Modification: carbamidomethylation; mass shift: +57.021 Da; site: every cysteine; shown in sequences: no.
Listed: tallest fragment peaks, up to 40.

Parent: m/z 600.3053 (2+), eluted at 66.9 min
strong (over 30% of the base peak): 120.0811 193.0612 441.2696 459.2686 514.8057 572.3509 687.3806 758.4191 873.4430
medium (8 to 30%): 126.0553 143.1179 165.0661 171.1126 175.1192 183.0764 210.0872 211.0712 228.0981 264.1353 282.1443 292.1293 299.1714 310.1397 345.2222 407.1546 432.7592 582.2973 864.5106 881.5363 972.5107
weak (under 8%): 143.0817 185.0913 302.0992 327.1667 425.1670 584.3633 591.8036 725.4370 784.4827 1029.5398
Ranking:
#1 [Acetyl]-QGVDADINGLR, weak, 50%
What each peak is: y1 +R 175.1192, y3 +GL 345.2222, y4 +N 459.2686, y5 +I 572.3509, y6 +D 687.3806, y7 +A 758.4191, y8 +D 873.4430, y9 +V 972.5107, y10 +G 1029.5398, b2 +[Acetyl]-QG 228.0981, b3 +V 327.1667, b2-18 210.0872, b2-17 211.0712, b3-17 310.1397, b4-17 425.1670, a1 143.0817, a3 299.1714, GL-28 internal 143.1179, GL internal 171.1126, DAD internal 302.0992

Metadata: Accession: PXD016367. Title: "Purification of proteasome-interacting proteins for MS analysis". The sample under study is from Homo sapiens. Experimental condition: strain: HCT116; material: cells; treatment: formaldehyde cross-linking 0.2%; extract: anti-FLAG pull-down, FLAG peptide elution. For digestion, trypsin was used. The measurements used Q Exactive as the mass spectrometer and HCD for fragmentation.